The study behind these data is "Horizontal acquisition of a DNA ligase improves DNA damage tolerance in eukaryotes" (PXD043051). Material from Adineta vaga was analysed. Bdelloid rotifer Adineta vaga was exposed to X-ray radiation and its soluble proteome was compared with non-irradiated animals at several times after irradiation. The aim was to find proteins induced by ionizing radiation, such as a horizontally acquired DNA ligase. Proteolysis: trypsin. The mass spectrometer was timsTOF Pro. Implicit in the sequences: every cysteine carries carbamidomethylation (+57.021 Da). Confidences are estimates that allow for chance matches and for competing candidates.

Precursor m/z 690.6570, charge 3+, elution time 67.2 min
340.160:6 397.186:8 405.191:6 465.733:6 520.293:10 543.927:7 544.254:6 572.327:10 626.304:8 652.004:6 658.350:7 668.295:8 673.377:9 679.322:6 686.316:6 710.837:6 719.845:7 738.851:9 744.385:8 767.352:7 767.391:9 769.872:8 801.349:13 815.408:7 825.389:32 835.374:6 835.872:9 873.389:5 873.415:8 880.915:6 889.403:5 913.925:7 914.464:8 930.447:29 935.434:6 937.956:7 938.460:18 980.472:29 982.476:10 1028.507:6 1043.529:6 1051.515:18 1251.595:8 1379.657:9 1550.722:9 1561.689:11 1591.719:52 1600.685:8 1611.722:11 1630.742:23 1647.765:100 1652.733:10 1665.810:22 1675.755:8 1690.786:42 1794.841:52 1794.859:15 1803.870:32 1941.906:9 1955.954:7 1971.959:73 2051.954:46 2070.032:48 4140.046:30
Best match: QFFPNGQAEAFCTHIFR - 99%
Error: -4.1 ppm; Matched intensity: 32%; Bonds covered: 10 of 16; Observed mass: 2068.949 Da; Residues whose order the peaks leave open: N5-G6, A8-E9, F11-C12, H14-R17
Assigned peaks: y4 572.327; y5 673.377; y7 980.472; y8 1051.515; y10 1251.595; y10++ 626.304; y11 1379.657; y13 1550.722; y14 1647.765; y15 1794.841; y16 1941.906; y6-H2O 815.408; y13-NH3++ 767.352; y14-NH3 1630.742; y15-NH3++ 889.403; b3-H2O 405.191; b8-NH3 873.389; PNGQ internal 397.186